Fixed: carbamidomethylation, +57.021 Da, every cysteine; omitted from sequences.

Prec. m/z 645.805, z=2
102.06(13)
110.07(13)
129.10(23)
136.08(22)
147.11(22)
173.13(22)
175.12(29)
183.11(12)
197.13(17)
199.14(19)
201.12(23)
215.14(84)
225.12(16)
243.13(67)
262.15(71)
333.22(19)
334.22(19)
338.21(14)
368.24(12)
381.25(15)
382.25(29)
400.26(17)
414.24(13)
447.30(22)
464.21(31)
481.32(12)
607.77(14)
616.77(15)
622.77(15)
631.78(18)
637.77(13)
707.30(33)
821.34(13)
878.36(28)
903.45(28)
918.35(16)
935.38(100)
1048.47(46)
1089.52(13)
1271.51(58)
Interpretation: ELLGGNAGDSDSR
Match probability: 99%
Competing matches: none close
Modified residues: none
Monoisotopic mass: 1289.5848 Da
Matched intensity: 53%
Protein's organism: Sordaria macrospora
Fragment annotation: a1 at 102.06 | y1 at 175.12 | a2 at 215.14 | b2-H2O at 225.12 | b2 at 243.13 | y2 at 262.15 | b3-H2O at 338.21 | y4 at 464.21 | y7 at 707.30 | y8 at 821.34 | y9 at 878.36 | y10-NH3 at 918.35 | y10 at 935.38 | y11 at 1048.47

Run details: The material is from Sordaria macrospora. The sample: material: mycelium; medium: Sordaria Westergaard's medium with 50 nM biotin and 40 mg/L arginine; time: 4 days growth; treatment: biotin boost 10 µM, 30 min; extract: biotin affinity purification (Strep-Tactin). Protease used: trypsin. Mass spectrometer used: Q Exactive HF. Peaks come from MaxQuant's processed lists, in which most multiply charged fragments are given as 1+.